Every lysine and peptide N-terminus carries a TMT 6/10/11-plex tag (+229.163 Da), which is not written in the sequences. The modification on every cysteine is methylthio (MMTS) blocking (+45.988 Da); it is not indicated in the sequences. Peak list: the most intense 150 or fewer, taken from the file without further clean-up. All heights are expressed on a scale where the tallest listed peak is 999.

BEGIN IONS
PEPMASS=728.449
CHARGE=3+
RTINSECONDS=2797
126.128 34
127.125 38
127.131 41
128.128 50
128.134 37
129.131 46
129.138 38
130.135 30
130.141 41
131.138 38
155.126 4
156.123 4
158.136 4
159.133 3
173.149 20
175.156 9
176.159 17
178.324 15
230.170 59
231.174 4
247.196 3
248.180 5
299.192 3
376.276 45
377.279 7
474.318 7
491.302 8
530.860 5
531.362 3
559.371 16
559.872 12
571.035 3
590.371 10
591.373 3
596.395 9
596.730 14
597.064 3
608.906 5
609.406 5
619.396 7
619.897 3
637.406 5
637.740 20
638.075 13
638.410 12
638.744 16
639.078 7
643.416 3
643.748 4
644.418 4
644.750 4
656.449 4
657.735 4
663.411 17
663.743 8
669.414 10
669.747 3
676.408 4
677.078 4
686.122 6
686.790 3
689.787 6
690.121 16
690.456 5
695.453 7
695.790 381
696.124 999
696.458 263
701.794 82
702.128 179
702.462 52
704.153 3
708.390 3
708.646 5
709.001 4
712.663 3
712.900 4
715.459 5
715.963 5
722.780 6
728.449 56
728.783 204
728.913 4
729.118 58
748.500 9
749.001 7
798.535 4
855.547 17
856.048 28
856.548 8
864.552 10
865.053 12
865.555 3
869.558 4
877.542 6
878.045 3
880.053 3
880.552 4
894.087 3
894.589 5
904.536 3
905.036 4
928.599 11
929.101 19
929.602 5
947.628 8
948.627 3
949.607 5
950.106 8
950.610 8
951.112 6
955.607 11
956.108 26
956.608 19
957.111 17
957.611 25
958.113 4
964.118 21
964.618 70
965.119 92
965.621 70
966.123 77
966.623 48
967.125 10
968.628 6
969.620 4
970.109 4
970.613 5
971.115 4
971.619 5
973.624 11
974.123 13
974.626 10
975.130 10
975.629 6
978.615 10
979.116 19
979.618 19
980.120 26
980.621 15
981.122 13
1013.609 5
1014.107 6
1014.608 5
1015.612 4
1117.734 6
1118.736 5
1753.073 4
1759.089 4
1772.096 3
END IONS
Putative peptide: S[Phospho]KGGVVGIKVDK
Match confidence: highly likely
Modified residues: phosphorylation on S1
Theoretical neutral mass: 2182.3262 Da
Share of listed intensity explained: 29%
Cleavages seen: 9 of 11
Peak identities:
ion	m/z
tag reporter	126.13
tag reporter	127.13
tag reporter	127.13
tag reporter	128.13
tag reporter	128.13
tag reporter	129.13
tag reporter	129.14
tag reporter	130.14
tag reporter	130.14
tag reporter	131.14
cleaved tag	230.17
cleaved tag M+1	231.17
y1	376.28
y1 M+1	377.28
y4++	474.32
y2	491.30
y5++	530.86
y5++ M+1	531.36
y6++	559.37
y6++ M+1	559.87
y3	590.37
y3 M+1	591.37
y11+++	596.40
y11+++ M+1	596.73
y11+++ M+2	597.06
y7++	608.91
y7++ M+1	609.41
b2-H3PO4	656.45
precursor-H3PO4+++	695.79
y10++	715.46
y10++ M+1	715.96
precursor-NH3+++	722.78
precursor+++	728.45
b9-H3PO4++	748.50
b9-H3PO4++ M+1	749.00
b11-H3PO4++	855.55
b11-H3PO4++ M+1	856.05
b11-H3PO4++ M+2	856.55
b5-H3PO4	869.56
y11++	894.09
y11++ M+1	894.59
b11++	904.54
b11++ M+1	905.04
y4	947.63
y4 M+1	948.63
b6-H3PO4	968.63
y6	1117.73
y6 M+1	1118.74

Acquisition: Material from Mus musculus was analysed. Conditions of this sample: strain: C57BL/6J; material: quadriceps muscle; extract: TiO2 phosphopeptide enrichment (acetyl-lysine flow-through); sex: female; mixed groups: young, aged, aged + Corylin, pooled reference. Proteolysis was carried out with trypsin. The measurements were made on Orbitrap Fusion Lumos.